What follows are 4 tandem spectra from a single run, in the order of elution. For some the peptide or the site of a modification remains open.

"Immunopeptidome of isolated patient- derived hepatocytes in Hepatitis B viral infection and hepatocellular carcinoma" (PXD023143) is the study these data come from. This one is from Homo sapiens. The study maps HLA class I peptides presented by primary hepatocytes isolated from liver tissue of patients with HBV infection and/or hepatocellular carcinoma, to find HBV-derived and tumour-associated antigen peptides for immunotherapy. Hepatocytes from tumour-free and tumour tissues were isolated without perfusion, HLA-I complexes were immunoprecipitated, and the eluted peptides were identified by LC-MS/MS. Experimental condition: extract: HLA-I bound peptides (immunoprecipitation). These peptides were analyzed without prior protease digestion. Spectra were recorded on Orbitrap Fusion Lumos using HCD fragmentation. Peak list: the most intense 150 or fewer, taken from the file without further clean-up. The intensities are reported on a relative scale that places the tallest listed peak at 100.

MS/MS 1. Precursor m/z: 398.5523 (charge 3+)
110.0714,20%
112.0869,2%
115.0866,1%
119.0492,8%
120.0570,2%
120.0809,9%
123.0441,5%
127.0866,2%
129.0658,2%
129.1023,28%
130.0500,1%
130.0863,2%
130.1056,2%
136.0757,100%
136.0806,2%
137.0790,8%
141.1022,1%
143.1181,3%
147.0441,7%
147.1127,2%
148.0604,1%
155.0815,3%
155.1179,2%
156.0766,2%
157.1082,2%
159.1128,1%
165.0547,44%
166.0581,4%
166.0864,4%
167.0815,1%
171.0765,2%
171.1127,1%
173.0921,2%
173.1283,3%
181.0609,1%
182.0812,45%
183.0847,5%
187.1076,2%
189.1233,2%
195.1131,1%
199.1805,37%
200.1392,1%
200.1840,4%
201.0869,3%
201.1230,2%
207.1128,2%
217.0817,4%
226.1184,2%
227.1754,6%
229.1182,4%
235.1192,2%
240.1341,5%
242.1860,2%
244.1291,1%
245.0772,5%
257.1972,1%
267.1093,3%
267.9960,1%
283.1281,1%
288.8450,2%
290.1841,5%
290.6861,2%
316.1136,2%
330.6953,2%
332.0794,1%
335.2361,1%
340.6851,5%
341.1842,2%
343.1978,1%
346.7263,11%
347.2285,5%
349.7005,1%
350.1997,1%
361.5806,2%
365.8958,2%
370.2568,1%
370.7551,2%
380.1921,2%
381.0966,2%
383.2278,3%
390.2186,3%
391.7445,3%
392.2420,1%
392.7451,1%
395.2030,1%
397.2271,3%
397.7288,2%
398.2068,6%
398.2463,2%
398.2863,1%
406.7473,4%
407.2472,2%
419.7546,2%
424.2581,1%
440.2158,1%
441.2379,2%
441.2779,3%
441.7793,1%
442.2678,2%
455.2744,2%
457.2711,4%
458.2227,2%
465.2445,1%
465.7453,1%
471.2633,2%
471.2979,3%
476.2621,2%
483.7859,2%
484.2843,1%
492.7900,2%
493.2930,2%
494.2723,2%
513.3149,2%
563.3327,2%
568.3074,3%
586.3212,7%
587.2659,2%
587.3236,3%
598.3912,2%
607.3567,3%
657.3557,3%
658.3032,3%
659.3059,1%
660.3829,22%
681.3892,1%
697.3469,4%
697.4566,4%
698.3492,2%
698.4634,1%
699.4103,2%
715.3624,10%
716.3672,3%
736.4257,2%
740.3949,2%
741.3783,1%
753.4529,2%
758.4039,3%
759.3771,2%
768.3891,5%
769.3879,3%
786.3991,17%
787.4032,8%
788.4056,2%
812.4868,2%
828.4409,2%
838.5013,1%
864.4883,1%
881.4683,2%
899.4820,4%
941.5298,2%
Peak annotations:
imm(Y) 136.0757
y1 182.0812
a2 199.1805
imm(Y) iso1 137.0790
b2 227.1754
y1 iso1 183.0847
b7++ 406.7473
a2 iso1 200.1840
b6 697.4566
int. KDVD 458.2227
b7++ iso1 407.2472
b7 812.4868
b8++ 471.2633
b4++ 242.1860
b5 598.3912
b8 941.5298
int. DEA 316.1136
int. KDV 343.1978
b6 iso1 698.4634
Rank 1: LIKKDVDEAY (95%)
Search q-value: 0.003

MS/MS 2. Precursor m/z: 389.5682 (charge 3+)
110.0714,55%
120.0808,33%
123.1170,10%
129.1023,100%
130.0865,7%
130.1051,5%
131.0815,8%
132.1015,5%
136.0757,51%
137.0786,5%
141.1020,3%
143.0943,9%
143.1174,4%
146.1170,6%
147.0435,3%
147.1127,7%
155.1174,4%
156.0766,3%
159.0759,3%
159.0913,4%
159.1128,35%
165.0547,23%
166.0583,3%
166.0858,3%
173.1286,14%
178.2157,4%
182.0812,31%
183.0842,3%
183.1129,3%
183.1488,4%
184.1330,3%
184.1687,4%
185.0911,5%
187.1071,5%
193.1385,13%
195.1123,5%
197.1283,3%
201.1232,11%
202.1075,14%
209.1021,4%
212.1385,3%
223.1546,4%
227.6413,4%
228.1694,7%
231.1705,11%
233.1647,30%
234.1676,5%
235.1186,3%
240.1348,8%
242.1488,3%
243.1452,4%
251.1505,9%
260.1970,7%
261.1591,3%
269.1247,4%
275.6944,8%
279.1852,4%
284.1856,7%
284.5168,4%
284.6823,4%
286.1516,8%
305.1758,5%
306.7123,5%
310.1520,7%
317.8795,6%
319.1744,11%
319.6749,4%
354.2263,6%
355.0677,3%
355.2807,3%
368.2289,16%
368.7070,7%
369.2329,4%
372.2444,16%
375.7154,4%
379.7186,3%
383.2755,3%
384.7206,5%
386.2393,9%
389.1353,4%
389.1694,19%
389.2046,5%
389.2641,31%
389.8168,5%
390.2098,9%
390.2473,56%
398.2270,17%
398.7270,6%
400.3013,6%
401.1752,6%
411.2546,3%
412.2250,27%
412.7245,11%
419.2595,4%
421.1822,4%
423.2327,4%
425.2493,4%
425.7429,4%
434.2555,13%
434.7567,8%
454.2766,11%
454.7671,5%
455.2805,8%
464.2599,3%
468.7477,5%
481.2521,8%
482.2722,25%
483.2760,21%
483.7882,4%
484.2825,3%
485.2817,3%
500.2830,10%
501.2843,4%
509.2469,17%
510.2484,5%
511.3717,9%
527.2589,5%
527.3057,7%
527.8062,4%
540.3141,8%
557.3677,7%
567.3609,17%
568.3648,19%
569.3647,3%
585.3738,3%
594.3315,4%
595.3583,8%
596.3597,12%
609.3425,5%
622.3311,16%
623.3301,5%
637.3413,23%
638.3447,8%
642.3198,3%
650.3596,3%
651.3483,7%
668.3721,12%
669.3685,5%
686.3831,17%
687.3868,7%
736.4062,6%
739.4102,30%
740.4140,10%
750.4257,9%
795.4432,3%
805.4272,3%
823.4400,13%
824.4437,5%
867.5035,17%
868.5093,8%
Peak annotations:
imm(H) 110.0714
y7 739.4102
y8 867.5035
y3 368.2289
a2 173.1286
y8++ 434.2555
y6 668.3721
y2 231.1705
b2 201.1232
y7 iso1 740.4140
y8 iso1 868.5093
y8++ iso1 434.7567
y5 540.3141
y6-NH3 651.3483
y10++ 527.3057
y8-NH3++ 425.7429
y8-H2O++ 425.2493
y9++ 483.7882
y10++ iso1 527.8062
y3 iso1 369.2329
y6-H2O 650.3596
b2-H2O 183.1129
Rank 1: LSVKAQTAHIV (99%)
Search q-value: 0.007

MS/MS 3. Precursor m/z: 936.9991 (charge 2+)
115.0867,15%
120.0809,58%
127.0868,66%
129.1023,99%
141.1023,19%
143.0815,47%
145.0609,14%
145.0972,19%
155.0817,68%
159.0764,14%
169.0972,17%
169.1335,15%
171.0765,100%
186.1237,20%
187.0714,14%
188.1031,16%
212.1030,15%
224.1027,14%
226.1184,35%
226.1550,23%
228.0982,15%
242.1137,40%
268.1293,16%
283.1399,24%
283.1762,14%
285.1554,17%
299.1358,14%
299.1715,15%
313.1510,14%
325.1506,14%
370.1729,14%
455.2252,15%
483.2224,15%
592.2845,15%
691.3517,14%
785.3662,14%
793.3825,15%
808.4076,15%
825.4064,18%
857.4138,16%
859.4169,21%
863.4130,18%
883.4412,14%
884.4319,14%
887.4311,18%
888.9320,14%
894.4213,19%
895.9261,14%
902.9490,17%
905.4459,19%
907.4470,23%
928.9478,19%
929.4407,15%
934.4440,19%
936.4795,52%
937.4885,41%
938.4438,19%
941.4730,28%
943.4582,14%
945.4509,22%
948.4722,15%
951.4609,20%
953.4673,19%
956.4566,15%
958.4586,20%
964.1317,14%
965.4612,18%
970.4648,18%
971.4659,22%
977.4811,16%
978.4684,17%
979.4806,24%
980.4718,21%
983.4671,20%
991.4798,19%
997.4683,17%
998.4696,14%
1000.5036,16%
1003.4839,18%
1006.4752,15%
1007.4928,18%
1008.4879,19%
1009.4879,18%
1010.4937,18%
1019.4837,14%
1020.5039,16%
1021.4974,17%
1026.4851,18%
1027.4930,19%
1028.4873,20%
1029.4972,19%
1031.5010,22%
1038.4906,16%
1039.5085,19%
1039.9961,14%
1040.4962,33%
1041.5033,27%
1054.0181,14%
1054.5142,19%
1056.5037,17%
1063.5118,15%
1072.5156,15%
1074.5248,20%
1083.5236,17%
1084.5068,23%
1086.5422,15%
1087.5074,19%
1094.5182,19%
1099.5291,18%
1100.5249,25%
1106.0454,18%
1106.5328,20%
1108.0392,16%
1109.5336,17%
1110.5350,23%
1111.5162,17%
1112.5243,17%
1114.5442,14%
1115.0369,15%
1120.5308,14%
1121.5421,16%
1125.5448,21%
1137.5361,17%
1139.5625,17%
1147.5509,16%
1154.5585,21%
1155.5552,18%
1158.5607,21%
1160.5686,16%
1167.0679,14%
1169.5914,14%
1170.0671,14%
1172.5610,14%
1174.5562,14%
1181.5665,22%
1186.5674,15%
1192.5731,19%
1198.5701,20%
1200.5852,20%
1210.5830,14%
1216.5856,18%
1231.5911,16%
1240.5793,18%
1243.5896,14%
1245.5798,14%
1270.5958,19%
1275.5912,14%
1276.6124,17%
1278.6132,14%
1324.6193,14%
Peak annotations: -
Rank 1: unknown

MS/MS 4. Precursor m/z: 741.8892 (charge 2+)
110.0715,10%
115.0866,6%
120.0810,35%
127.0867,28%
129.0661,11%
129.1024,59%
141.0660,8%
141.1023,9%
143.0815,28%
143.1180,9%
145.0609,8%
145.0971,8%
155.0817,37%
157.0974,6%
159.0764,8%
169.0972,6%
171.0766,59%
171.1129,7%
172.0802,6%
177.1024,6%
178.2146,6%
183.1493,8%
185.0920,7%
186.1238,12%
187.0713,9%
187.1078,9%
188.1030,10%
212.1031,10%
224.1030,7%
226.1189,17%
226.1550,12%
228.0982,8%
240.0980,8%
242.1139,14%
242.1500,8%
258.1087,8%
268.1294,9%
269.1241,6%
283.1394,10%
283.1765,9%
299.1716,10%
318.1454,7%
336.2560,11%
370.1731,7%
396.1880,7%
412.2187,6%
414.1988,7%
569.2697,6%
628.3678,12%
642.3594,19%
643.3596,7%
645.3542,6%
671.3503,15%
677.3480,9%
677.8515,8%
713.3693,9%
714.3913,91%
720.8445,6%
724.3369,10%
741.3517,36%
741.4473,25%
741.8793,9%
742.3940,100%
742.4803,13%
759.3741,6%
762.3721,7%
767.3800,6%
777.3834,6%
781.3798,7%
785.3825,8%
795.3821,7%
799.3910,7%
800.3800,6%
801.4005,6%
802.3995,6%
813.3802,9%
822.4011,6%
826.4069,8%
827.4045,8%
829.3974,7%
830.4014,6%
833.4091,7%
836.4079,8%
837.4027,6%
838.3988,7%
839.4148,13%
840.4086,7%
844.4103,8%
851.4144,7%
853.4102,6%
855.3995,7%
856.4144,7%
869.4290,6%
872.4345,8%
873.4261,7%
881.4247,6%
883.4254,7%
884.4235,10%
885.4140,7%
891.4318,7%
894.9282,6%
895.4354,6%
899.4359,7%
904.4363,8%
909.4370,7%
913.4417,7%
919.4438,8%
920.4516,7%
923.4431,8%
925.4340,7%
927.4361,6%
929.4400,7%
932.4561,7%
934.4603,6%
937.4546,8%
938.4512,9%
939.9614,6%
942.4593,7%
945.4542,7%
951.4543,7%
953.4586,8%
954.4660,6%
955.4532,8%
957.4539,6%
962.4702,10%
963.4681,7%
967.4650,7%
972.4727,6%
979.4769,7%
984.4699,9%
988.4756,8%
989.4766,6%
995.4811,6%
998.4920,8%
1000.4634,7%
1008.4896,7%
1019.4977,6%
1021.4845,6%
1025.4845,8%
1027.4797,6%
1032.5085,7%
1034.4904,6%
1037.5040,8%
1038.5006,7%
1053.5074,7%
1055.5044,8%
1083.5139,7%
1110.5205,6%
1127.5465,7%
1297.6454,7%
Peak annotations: -
Rank 1: unknown